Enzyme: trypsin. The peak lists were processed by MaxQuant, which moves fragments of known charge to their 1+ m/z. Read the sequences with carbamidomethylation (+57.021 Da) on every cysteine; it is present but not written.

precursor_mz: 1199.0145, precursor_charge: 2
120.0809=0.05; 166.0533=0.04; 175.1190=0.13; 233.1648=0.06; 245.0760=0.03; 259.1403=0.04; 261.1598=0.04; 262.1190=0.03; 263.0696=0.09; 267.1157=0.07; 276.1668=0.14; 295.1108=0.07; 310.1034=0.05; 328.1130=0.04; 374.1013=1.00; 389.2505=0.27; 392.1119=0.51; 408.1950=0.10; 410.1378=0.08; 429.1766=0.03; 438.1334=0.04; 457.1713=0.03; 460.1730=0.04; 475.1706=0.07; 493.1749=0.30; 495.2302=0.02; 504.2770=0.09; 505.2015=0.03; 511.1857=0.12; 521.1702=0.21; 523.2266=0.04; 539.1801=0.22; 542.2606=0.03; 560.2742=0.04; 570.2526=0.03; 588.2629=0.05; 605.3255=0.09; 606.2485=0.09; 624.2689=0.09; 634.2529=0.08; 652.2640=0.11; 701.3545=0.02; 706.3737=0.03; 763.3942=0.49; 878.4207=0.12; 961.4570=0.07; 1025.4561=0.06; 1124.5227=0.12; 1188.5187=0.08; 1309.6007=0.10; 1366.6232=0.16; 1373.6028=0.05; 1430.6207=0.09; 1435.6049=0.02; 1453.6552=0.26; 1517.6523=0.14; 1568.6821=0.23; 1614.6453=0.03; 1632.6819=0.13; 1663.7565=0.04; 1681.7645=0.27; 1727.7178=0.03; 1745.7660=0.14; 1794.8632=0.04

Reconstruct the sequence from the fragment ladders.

Precursor m/z 1199.0145, charge 2+, neutral mass 2396.014 Da.

In the y series, reading runs from the C-terminus and begins at water plus a proton (19.018):
y1 175.1190: +156.1012 = R
y2 276.1668: +101.0478 = T
y3 389.2505: +113.0837 = L/I
y4 504.2770: +115.0265 = D
y5 605.3255: +101.0485 = T
y6 706.3737: +101.0482 = T
y7 763.3942: +57.0205 = G
y8 878.4207: +115.0265 = D
y9 1025.4561: +147.0354 = M(+15.99)
y10 1188.5187: +163.0626 = Y
y12 1373.6028: +185.0841 = possibly A + N, or G + Q (order not shown)
y13 1430.6207: +57.0179 = G
y14 1517.6523: +87.0316 = S
y15 1632.6819: +115.0296 = D
y16 1745.7660: +113.0841 = L/I
Remaining mass between the last y ion and MH+: 651.26 = an unread stretch

b series, reading in from the N-terminus, initial value a proton (1.007):
b2 245.0760: +244.0687 = possibly D + E, or M(+15.99) + P (order not shown)
b3 392.1119: +147.0359 = M(+15.99)
b4 539.1801: +147.0682 = F
b5 652.2640: +113.0839 = L/I

Combined: <244.0687>M[Oxidation]FLLDSG<185.0841>YM[Oxidation]DGTTDLTR. These steps give only the mass of each gap. Read L as L or I.

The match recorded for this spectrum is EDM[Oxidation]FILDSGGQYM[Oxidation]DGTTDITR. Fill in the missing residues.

Gap 244.0687 -> ED (244.070)
Gap 185.0841 -> GQ (185.080)
Calculated mass 2396.015 Da; observed 2396.014 Da.

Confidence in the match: confident, 99%
Ions assigned: y1 (175.12); y2 (276.17); y3 (389.25); y4 (504.28); y5 (605.33); y6 (706.37); y7 (763.39); y8 (878.42); y9 (1025.46); y10 (1188.52); y12 (1373.60); y13 (1430.62); y14 (1517.65); y15 (1632.68); y16 (1745.77); b2 (245.08); b3 (392.11); b4 (539.18); b5 (652.26); y2-NH3 (259.14); y9-CH4SO (961.46); y10-CH4SO (1124.52); y12-CH4SO (1309.60); y13-CH4SO (1366.62); y14-CH4SO (1453.66); y15-CH4SO (1568.68); y16-CH4SO (1681.76); b3-CH4SO (328.11); b3-H2O (374.10); b4-H2O (521.17); b5-CH4SO (588.26); b5-H2O (634.25); b6-CH4SO (701.35); a4 (511.19); a5 (624.27); int(FI-CO) (233.16); int(FI) (261.16); int(DM[Oxidation]) (263.07); int(M[Oxidation]F-CO) (267.12); int(M[Oxidation]F) (295.11); int(M[Oxidation]FI) (408.20); int(DM[Oxidation]F) (410.14); Imm-F (120.08)